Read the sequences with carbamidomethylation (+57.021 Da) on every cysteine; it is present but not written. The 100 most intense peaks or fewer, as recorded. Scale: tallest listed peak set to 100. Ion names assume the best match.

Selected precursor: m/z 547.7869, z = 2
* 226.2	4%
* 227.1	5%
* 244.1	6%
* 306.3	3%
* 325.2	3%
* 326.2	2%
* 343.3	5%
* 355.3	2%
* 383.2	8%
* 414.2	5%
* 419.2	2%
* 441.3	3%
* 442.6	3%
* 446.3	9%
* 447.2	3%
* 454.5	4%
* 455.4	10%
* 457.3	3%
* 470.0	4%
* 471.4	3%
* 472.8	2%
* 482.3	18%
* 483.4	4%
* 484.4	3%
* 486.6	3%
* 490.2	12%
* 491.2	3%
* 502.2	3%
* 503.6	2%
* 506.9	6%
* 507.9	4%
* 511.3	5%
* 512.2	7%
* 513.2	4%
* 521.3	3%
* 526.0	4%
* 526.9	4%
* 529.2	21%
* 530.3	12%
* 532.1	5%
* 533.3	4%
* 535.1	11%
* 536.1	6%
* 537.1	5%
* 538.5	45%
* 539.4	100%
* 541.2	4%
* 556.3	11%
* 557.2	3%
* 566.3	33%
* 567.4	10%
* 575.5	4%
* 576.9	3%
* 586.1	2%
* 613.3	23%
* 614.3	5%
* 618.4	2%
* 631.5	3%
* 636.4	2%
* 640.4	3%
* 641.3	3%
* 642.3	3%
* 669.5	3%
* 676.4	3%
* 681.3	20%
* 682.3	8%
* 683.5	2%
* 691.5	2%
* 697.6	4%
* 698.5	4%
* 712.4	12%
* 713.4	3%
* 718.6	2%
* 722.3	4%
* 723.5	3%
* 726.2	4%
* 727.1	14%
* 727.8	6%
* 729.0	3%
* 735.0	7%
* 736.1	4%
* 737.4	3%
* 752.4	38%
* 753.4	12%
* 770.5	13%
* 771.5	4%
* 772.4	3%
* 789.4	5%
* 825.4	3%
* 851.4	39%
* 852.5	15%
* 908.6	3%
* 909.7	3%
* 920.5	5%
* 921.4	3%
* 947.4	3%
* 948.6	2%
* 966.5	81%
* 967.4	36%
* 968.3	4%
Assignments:
419.2	y3
566.3	y4
681.3	y5
752.4	y6
851.4	y7
966.5	y8
244.1	b2
343.3	b3
414.2	b4
529.2	b5
789.4	b7
920.5	b8
226.2	b2-H2O
227.1	b2-NH3
325.2	b3-H2O
511.3	b5-H2O
512.2	b5-NH3
538.5	parent-H2O^2
567.4	y4 isotope
682.3	y5 isotope
753.4	y6 isotope
852.5	y7 isotope
921.4	b8 isotope
967.4	y8 isotope
Match: KDVADFIMR
Estimated confidence: confident, 99%
Other candidates: none
Molecular formula: C48H79N13O14S
Calculated monoisotopic mass: 1093.5590 Da
Error: +0.2 ppm
Explained intensity: 47%
Bond coverage: 8 of 8
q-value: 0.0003
Measured neutral mass: 1093.559 Da
Stretches of unproven order: none

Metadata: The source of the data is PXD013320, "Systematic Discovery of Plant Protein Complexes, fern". Derived from Ceratopteris richardii. Recorded for this sample: run type: fraction series; material: frond extract; extract: native extract, size exclusion chromatography. The enzyme used for digestion was trypsin. Mass spectrometer used: Orbitrap Fusion. Fragment masses are of low resolution, good to about 0.5 m/z.